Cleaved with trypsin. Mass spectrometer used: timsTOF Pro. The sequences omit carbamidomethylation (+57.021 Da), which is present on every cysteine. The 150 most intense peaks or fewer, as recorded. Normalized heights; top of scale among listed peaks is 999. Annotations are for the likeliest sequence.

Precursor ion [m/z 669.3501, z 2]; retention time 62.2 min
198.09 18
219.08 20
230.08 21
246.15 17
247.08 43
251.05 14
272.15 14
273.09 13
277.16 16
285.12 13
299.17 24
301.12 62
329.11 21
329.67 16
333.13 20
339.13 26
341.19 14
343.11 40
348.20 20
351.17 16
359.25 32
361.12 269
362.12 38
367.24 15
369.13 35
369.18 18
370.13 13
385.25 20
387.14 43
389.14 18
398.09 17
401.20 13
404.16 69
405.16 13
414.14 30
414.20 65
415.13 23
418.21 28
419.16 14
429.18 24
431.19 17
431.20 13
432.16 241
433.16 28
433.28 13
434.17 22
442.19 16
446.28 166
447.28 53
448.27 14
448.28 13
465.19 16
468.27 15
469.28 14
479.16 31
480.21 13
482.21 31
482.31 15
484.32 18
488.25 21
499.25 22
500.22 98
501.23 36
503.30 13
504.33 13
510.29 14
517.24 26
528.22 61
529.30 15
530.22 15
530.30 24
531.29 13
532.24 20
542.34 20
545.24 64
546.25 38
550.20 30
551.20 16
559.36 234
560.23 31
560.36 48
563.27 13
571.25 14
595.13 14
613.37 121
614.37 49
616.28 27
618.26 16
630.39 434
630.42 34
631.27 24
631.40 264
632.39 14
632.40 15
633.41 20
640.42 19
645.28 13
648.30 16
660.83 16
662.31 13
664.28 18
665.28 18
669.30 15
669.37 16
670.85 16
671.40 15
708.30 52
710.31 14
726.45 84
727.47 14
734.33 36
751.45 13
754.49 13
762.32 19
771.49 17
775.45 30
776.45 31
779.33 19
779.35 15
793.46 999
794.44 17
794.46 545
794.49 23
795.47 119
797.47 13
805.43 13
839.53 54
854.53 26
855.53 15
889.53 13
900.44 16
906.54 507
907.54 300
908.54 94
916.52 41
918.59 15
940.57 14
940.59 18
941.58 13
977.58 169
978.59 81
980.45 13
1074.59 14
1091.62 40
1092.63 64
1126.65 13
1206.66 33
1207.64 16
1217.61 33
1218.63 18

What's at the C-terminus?
Arginine (R)

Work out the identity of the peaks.
y2 (246.15); y3 (359.25); y4 (446.28); y5 (559.36); y6 (630.39); y7 (793.46); y8 (906.54); y9 (977.58); y10 (1091.62); y11 (1206.66); b2 (247.08); b3 (361.12); b4 (432.16); b5 (545.24); b6 (708.30); b7 (779.33); y6-NH3 (613.37); y7-H2O (775.45); y10-NH3 (1074.59); b3-H2O (343.11); b4-H2O (414.14); b4-NH3 (415.13); b5-NH3 (528.22); b7-NH3 (762.32); a2 (219.08); a3 (333.13); a4 (404.16); a5 (517.24); precursor-NH3²⁺ (660.83); NAL internal (299.17); DNA internal (301.12); ALY internal (348.20); AISI internal (385.25); DNAL internal (414.20); b3 isotope (362.12); b4 isotope (433.16); y4 isotope (447.28); y4 2nd isotope (448.28); b5 isotope (546.25); y5 isotope (560.36); y6 isotope (631.40); y6 2nd isotope (632.40); y7 isotope (794.46); y7 2nd isotope (795.47); y8 isotope (907.54); y8 2nd isotope (908.54); y9 isotope (978.59)

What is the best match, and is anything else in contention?
MDNALYAISIAR (confidence 99%)